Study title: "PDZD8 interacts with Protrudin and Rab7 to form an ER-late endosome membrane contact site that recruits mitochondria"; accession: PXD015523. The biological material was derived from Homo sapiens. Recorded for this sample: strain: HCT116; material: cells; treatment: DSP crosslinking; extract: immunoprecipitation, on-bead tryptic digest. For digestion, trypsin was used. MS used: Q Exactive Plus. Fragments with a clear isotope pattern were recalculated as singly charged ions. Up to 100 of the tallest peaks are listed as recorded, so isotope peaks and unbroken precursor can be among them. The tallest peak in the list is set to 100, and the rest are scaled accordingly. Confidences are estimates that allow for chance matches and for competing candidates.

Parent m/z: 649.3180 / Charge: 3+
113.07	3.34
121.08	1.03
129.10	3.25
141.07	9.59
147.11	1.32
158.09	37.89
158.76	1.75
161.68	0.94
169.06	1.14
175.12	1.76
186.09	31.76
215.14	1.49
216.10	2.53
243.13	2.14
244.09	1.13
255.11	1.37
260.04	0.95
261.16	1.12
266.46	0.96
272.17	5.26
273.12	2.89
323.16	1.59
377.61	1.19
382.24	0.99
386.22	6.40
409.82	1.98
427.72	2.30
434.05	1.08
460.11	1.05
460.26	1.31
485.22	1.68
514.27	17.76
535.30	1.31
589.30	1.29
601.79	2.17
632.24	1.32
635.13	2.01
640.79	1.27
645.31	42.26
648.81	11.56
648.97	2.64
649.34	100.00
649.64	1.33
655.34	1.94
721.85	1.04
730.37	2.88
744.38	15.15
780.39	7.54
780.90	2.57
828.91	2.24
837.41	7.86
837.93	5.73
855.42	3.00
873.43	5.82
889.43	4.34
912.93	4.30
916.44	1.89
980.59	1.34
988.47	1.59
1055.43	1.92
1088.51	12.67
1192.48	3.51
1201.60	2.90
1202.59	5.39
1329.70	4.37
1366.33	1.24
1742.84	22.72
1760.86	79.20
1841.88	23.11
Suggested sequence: NASNTEKLTDQVMQNPR [0.99]
Formula: C78H132N26O30S
Calculated monoisotopic mass: 1944.9323 Da
Share of listed intensity explained: 59%
Bonds covered: 13 of 16
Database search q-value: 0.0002
Protein: Nucleosome assembly protein 1-like 4 (NAP1L4, Q99733)
Taxon: Homo sapiens
Interpreted peaks:
158.09,a2
169.06,b2-NH3
175.12,y1
186.09,b2
215.14,int LT
216.10,int NT
244.09,int DQ
255.11,b3-H2O
272.17,y2
273.12,b3
323.16,y5++
386.22,y3
485.22,y8-H2O++
514.27,y4
601.79,b11++
645.31,y5
744.38,y6
780.39,y13++
780.90,y13++ M+1
828.91,y14-NH3++
837.41,y14++
855.42,y7-NH3
916.44,y16++
1088.51,y9
1201.60,y10
1329.70,y11
1742.84,y15-H2O
1760.86,y15